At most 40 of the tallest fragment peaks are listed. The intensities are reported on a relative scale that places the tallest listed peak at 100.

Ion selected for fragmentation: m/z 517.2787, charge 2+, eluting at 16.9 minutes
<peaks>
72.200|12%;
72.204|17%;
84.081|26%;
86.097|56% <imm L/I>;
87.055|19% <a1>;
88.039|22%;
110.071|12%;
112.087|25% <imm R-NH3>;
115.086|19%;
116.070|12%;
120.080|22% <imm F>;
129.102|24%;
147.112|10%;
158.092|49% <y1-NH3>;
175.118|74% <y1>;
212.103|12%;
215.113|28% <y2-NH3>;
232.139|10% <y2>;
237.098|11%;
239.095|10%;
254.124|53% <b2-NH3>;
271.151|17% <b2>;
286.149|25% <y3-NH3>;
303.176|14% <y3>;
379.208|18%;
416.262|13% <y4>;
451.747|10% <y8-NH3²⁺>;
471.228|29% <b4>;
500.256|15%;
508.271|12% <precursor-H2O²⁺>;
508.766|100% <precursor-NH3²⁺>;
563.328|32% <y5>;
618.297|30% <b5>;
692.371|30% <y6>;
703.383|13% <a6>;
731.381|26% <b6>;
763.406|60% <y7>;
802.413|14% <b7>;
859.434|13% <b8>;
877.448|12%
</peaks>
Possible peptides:
* NRAEFIAGR (99%)
Mods: none; Elemental formula: C44H72N16O13; Calculated monoisotopic mass: 1032.5465 Da; Precursor mass error: -3.5 ppm; Intensity explained: 77%; Cleavages seen: 7 of 8; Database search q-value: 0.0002; Source protein: 50S ribosomal protein L21 (NITMOv2_1282, A0A0K2G9U1); Protein positions: 67-75; Stretches of unproven order: N1-R2

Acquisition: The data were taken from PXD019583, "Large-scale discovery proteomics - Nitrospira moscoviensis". The sample was sourced from Nitrospira moscoviensis. Sample details: run type: fraction series; strain: M-1; genome: NZ_CP011801.1; material: cells; medium: NOB mineral salts medium with nitrite; setting: membrane bioreactor, steady state; extract: soluble protein fraction, high pH reversed-phase fractionated; fraction: high pH fraction 3. The digestion used trypsin. Instrument = Q Exactive.